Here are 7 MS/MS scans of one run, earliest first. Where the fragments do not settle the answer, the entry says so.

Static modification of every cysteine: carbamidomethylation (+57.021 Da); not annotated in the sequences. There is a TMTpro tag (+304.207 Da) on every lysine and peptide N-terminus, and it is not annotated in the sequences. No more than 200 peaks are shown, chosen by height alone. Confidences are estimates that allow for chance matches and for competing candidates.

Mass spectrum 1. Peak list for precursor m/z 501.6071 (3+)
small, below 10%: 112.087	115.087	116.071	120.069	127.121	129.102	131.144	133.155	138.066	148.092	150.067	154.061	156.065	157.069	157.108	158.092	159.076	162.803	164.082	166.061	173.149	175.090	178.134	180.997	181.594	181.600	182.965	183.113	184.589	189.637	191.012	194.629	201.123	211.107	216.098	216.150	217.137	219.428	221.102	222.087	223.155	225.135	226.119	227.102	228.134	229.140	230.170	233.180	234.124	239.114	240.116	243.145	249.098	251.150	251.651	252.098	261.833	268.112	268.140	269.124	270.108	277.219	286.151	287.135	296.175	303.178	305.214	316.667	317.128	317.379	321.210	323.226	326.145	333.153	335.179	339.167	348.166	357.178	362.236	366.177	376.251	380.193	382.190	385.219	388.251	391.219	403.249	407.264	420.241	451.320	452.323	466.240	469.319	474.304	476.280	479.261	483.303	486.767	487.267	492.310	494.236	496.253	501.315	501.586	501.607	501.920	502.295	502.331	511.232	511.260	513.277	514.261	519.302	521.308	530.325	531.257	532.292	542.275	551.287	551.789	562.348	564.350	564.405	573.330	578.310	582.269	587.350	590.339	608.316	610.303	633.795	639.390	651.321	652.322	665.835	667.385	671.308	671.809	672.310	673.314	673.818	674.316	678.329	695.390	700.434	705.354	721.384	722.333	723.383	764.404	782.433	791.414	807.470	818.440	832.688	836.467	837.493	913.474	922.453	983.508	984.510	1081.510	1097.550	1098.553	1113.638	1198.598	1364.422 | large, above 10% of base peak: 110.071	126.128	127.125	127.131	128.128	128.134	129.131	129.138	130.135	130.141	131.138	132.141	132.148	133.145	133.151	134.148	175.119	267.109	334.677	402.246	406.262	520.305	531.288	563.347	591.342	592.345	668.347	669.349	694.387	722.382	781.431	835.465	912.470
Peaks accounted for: y1 +R (175.119), y2 +Q (303.178), y3 +V (402.246), y4 +E (531.288), y5 +H (668.347), y5^2 (334.677), y6 +I (781.431), y6^2 (391.219), y7 +M (912.470), y8 +A (983.508), y9 +N (1097.550), b1 +T (406.262), b2 +N (520.305), b3 +A (591.342), b4 +M (722.382), b5 +I (835.465), b6^2 +H (486.767), b7^2 +E (551.287), y1-18 (157.108), y1-17 (158.092), y2-17 (286.151), y3-17 (385.219), y4-18 (513.277), y4-17 (514.261), y5-17 (651.321), y6-17 (764.404), b3-18 (573.330), b4-17 (705.354), b5-17 (818.440), a2 (492.310), a3 (563.347), a4 (694.387), a5 (807.470), parent^3 (501.607), IH-28 internal (223.155), VQ internal (228.134), HE-28 internal (239.114), HE-18 internal (249.098), IH internal (251.150), HE internal (267.109), NAM internal (317.128), EVQ-18 internal (339.167), HEV-18 internal (348.166), EVQ internal (357.178), HEV internal (366.177), IHE internal (380.193), MIH internal (382.190), IHEV internal (479.261), HEVQ internal (494.236), MIHE internal (511.232), imm. H (110.071), imm. R-17 (112.087), whole tag (305.214), reporter (126.128), reporter (127.121), reporter (127.125), reporter (127.131), reporter (128.128), reporter (128.134), reporter (129.131), reporter (129.138), reporter (130.135), reporter (130.141), reporter (131.138), reporter (131.144), reporter (132.141), reporter (132.148), reporter (133.145), reporter (133.151), reporter (133.155), reporter (134.148), VQ internal iso1 (229.140), HE-28 internal iso1 (240.116), HE internal iso1 (268.112), y5^2 iso1 (335.179), y3 iso1 (403.249), b1 iso1 (407.264), b6^2 iso1 (487.267), b2 iso1 (521.308), y4 iso1 (532.292), b7^2 iso1 (551.789), a3 iso1 (564.350), b3 iso1 (592.345), y5-17 iso1 (652.322), y5 iso1 (669.349), a4 iso1 (695.390), b4 iso1 (723.383), y6 iso1 (782.433), b5 iso1 (836.467), y7 iso1 (913.474), y8 iso1 (984.510), y9 iso1 (1098.553)
Best match: TNAMIHEVQR
Certainty: very strong
Elemental formula: C57[13C]7H108N18[15N]2O19S
Share of listed intensity explained: 84%
Protein match: Cytochrome P450 2C54 (Cyp2c54, Q6XVG2)
Measured neutral mass: 1501.799 Da
Residues the ladder does not order: none

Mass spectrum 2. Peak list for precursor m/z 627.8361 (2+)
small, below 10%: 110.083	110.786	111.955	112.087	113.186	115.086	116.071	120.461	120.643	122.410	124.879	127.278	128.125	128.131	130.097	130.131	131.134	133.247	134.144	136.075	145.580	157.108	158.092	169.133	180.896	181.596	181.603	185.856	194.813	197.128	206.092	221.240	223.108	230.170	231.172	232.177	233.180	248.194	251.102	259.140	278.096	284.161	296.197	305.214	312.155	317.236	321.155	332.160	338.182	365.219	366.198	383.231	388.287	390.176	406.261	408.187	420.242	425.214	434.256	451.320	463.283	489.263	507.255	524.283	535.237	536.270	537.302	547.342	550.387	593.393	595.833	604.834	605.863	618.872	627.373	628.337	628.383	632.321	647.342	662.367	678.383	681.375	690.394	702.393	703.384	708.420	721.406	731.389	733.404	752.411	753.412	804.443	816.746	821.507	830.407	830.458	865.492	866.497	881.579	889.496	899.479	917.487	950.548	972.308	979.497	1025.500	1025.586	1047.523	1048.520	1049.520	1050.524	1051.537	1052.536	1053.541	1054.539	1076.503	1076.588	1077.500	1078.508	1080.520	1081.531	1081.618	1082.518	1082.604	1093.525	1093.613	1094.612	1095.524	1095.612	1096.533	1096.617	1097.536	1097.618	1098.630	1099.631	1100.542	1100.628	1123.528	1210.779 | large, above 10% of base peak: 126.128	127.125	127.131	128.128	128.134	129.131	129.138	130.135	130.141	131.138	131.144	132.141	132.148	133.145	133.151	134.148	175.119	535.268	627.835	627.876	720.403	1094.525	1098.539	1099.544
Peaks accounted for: y1 +R (175.119), y2 +Y (338.182), y3 +S (425.214), y4 +V (524.283), y6 +PV (720.403), b1 +S(fo) (420.242), b2 +D (535.268), b3 +P (632.321), b4 +V (731.389), b5 +V (830.458), b6 +S (917.487), y1-18 (157.108), y1-17 (158.092), y2-17 (321.155), y3-17 (408.187), y6-18 (702.393), y6-17 (703.384), b6-18 (899.479), a6 (889.496), parent^2 (627.835), PV-28 internal (169.133), PV internal (197.128), SY-28 internal (223.108), SY internal (251.102), PVV internal (296.197), DPV internal (312.155), PVVS internal (383.231), imm. R-17 (112.087), imm. Y (136.075), whole tag (305.214), reporter (126.128), reporter (127.125), reporter (127.131), reporter (128.125), reporter (128.128), reporter (128.131), reporter (128.134), reporter (129.131), reporter (129.138), reporter (130.131), reporter (130.135), reporter (130.141), reporter (131.134), reporter (131.138), reporter (131.144), reporter (132.141), reporter (132.148), reporter (133.145), reporter (133.151), reporter (134.144), reporter (134.148), b2 iso1 (536.270), parent^2 iso1 (628.337), y6 iso1 (721.406)
Best match: S(fo)DPVVSYR
Certainty: strong
Elemental formula: C49[13C]7H88N12[15N]2O18
Share of listed intensity explained: 67%
Protein match: Elongation factor 2 (Eef2, P58252)
Measured neutral mass: 1253.658 Da
Residues the ladder does not order: none

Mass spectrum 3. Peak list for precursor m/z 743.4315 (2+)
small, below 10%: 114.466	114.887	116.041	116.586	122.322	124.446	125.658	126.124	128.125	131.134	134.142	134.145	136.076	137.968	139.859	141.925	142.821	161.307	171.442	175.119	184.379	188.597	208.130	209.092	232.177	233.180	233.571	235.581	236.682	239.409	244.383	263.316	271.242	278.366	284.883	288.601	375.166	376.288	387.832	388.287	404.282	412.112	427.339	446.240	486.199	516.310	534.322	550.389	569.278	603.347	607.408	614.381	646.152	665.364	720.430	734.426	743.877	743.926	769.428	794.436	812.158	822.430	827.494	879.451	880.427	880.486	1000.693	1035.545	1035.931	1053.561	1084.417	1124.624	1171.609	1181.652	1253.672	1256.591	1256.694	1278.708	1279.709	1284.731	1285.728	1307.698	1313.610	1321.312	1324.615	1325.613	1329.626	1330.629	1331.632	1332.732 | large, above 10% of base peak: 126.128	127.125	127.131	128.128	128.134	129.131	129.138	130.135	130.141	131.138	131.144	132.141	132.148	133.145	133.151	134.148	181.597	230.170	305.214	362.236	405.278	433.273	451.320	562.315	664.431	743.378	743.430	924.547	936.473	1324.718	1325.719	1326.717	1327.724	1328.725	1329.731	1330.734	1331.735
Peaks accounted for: y1 +K (451.320), y2 +V (550.389), y3 +G (607.408), y4 +G (664.431), y5 +Y (827.494), y6 +P (924.547), y8 +AT(fo) (1124.624), b1 +G (362.236), b2 +A (433.273), b3 +T(fo) (562.315), b5 +PY (822.430), b6 +G (879.451), b7 +G (936.473), b8 +V (1035.545), a2 (405.278), a3 (534.322), a5 (794.436), parent-18^2 (734.426), parent^2 (743.430), PYGG internal (375.166), imm. Y (136.076), whole tag (305.214), reporter (126.124), reporter (126.128), reporter (127.125), reporter (127.131), reporter (128.125), reporter (128.128), reporter (128.134), reporter (129.131), reporter (129.138), reporter (130.135), reporter (130.141), reporter (131.134), reporter (131.138), reporter (131.144), reporter (132.141), reporter (132.148), reporter (133.145), reporter (133.151), reporter (134.142), reporter (134.145), reporter (134.148), parent^2 iso1 (743.926)
Best match: GAT(fo)PYGGVK
Certainty: strong
Elemental formula: C55[13C]14H110N12[15N]4O19
Share of listed intensity explained: 75%
Protein match: Acetyl-CoA acetyltransferase, mitochondrial (Acat1, Q8QZT1)
Measured neutral mass: 1484.848 Da
Residues the ladder does not order: none

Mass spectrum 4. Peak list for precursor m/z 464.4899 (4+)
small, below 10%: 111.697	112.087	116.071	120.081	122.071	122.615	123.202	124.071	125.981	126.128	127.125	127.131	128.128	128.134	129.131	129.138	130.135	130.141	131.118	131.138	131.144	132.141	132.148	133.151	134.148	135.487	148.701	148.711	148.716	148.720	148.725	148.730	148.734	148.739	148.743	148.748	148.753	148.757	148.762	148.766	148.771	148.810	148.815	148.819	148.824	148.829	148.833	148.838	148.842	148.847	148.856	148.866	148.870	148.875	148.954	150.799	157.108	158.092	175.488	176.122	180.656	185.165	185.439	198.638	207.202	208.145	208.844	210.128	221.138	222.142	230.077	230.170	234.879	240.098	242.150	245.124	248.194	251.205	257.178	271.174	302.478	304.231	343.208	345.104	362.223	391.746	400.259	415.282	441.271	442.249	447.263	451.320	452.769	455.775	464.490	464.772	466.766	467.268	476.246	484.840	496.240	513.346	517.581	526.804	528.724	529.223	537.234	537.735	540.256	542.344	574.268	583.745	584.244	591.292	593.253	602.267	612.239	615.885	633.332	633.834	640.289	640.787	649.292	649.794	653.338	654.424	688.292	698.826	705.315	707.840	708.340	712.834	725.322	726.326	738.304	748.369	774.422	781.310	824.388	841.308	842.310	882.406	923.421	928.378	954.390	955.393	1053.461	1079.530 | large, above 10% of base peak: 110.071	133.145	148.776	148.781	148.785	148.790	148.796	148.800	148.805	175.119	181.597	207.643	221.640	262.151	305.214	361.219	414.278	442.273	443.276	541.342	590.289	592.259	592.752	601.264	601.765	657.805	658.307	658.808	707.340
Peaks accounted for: none made
Best match: unknown
Measured neutral mass: 1853.930 Da

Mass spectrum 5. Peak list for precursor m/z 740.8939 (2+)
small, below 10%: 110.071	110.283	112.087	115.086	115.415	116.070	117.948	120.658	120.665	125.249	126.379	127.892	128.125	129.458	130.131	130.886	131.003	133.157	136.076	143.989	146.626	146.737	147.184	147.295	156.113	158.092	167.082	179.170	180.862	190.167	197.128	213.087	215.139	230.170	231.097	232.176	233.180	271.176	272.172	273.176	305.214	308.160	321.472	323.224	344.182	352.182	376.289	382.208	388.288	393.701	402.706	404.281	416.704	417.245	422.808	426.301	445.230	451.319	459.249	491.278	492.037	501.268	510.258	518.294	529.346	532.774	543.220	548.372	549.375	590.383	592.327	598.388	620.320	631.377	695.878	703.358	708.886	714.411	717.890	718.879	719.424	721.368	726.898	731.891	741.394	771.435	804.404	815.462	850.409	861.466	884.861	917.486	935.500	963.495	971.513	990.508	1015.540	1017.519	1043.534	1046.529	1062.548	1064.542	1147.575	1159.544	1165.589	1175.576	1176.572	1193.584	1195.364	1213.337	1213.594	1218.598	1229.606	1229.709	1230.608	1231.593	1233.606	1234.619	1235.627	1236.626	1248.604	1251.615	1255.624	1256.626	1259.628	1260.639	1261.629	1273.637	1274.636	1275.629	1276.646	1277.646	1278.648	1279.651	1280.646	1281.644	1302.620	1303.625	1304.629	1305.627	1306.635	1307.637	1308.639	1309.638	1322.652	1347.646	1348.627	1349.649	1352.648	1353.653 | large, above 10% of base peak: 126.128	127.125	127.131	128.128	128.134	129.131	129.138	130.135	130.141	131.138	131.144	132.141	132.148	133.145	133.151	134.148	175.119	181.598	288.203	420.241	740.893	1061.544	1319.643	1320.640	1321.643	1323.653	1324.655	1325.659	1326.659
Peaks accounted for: y1 +R (175.119), y2 +L (288.203), y3 +E (417.245), y4 +T (518.294), y5 +L (631.377), y7 +TT(fo) (861.466), y8 +E (990.508), y9 +A (1061.544), b1 +D (420.241), b2 +A (491.278), b3 +E (620.320), b4 +T (721.368), b5 +T(fo) (850.409), b6 +L (963.495), b7 +T (1064.542), b8 +E (1193.584), y1-17 (158.092), y2-17 (271.176), y4-17 (501.268), y9-18 (1043.534), b4-18 (703.358), b7-18 (1046.529), b8-18 (1175.576), a3 (592.327), a6 (935.500), a8 (1165.589), parent-18^2 (731.891), parent^2 (740.893), TT(fo)L internal (344.182), TT(fo)LT internal (445.230), imm. R-17 (112.087), whole tag (305.214), reporter (126.128), reporter (127.125), reporter (127.131), reporter (128.125), reporter (128.128), reporter (128.134), reporter (129.131), reporter (129.138), reporter (130.131), reporter (130.135), reporter (130.141), reporter (131.138), reporter (131.144), reporter (132.141), reporter (132.148), reporter (133.145), reporter (133.151), reporter (133.157), reporter (134.148), parent^2 iso1 (741.394), y9 iso1 (1062.548), b8-18 iso1 (1176.572)
Best match: DAETT(fo)LTELR
Certainty: strong
Elemental formula: C56[13C]7H106N14[15N]2O24
Share of listed intensity explained: 65%
Protein match: Keratin, type I cytoskeletal 18 (Krt18, P05784)
Measured neutral mass: 1479.773 Da
Residues the ladder does not order: none

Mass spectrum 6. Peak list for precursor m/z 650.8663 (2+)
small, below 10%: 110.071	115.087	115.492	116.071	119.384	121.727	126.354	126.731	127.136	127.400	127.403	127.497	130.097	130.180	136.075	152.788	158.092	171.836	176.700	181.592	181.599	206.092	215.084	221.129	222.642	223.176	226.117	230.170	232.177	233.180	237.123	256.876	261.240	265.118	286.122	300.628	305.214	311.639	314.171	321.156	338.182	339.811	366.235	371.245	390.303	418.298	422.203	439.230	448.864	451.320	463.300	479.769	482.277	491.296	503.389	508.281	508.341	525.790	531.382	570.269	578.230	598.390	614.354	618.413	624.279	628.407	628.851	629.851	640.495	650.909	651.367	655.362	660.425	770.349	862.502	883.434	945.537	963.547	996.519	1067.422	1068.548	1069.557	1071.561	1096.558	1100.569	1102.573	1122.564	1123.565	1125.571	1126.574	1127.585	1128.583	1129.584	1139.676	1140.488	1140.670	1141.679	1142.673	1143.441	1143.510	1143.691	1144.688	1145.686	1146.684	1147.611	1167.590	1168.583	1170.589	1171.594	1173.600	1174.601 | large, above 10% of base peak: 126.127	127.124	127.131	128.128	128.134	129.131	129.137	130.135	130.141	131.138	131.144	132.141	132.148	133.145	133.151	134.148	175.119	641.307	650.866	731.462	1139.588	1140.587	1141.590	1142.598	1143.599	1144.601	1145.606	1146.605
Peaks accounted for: y1 +R (175.119), y2 +Y (338.182), y3 +T (439.230), y4 +M (570.269), y5 +A (641.307), y5^2 (321.156), y6 +E (770.349), y7 +I (883.434), b1 +L (418.298), b2 +I (531.382), b3 +E (660.425), b4 +A (731.462), b5 +M (862.502), b6 +T (963.547), y1-17 (158.092), y3-17 (422.203), y5-17 (624.279), b6-18 (945.537), a1 (390.303), a2 (503.389), parent^2 (650.866), IEA internal (314.171), imm. Y (136.075), whole tag (305.214), reporter (126.127), reporter (127.124), reporter (127.131), reporter (127.136), reporter (128.128), reporter (128.134), reporter (129.131), reporter (129.137), reporter (130.135), reporter (130.141), reporter (131.138), reporter (131.144), reporter (132.141), reporter (132.148), reporter (133.145), reporter (133.151), reporter (134.148), parent^2 iso1 (651.367)
Best match: LIEAMTYR
Certainty: very strong
Elemental formula: C52[13C]7H98N12[15N]2O16S
Share of listed intensity explained: 62%
Protein match: 2-oxoisovalerate dehydrogenase subunit alpha, mitochondrial (Bckdha, P50136)
Measured neutral mass: 1299.718 Da
Residues the ladder does not order: none

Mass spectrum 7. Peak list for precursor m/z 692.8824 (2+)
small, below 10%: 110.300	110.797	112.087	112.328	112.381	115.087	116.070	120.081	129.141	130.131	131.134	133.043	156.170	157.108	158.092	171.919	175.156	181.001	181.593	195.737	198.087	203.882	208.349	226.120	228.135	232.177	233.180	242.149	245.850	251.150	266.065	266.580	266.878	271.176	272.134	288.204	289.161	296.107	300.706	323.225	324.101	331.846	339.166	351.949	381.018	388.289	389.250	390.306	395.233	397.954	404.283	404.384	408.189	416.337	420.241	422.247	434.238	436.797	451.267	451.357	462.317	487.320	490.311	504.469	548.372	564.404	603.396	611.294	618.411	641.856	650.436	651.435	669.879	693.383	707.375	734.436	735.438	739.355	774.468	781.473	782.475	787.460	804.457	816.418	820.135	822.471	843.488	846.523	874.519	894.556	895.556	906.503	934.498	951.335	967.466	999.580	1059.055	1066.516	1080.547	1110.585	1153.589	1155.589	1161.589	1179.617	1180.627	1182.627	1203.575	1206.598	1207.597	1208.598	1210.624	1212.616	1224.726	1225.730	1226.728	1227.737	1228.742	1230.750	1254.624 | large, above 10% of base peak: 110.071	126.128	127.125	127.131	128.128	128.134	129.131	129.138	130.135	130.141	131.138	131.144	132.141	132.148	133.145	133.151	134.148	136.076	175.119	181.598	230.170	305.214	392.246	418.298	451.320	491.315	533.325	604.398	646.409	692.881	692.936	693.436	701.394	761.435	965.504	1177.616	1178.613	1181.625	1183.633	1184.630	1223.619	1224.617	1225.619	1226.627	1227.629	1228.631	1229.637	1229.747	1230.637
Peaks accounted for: y1 +R (175.119), y2 +L (288.204), y3 +Y (451.267), y4 +C (611.294), y5 +Q (739.355), y7 +S(fo)I (967.466), b1 +L (418.298), b2 +S(fo) (533.325), b3 +I (646.409), b4 +Q (774.468), b5 +C (934.498), y1-18 (157.108), y1-17 (158.092), y2-17 (271.176), y3-17 (434.238), a1 (390.306), a3 (618.411), a5 (906.503), parent^2 (692.881), imm. R-17 (112.087), imm. C(cam) (133.043), imm. Y (136.076), whole tag (305.214), reporter (126.128), reporter (127.125), reporter (127.131), reporter (128.128), reporter (128.134), reporter (129.131), reporter (129.138), reporter (129.141), reporter (130.131), reporter (130.135), reporter (130.141), reporter (131.134), reporter (131.138), reporter (131.144), reporter (132.141), reporter (132.148), reporter (133.145), reporter (133.151), reporter (134.148), parent^2 iso1 (693.383)
Best match: LS(fo)IQCYLR
Certainty: strong
Elemental formula: C55[13C]7H102N14[15N]2O17S
Share of listed intensity explained: 63%
Protein match: Hydroxymethylglutaryl-CoA synthase, mitochondrial (Hmgcs2, P54869)
Measured neutral mass: 1383.750 Da
Residues the ladder does not order: none

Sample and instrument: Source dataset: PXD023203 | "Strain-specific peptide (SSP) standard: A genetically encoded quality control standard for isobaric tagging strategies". The sample was prepared from Mus musculus. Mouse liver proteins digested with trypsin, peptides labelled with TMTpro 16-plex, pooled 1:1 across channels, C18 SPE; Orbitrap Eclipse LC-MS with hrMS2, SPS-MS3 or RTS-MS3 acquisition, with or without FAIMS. Conditions of this sample: material: liver; mixed channels: liver from 8 mouse strains (129S1/SvImJ, A/J, C57BL/6J, CAST/EiJ, NOD/ShiLtJ, NZO/HlLtJ, PWK/PhJ, WSB/EiJ). Cleaved with trypsin. The instrument was Orbitrap Eclipse, and the fragmentation method was HCD.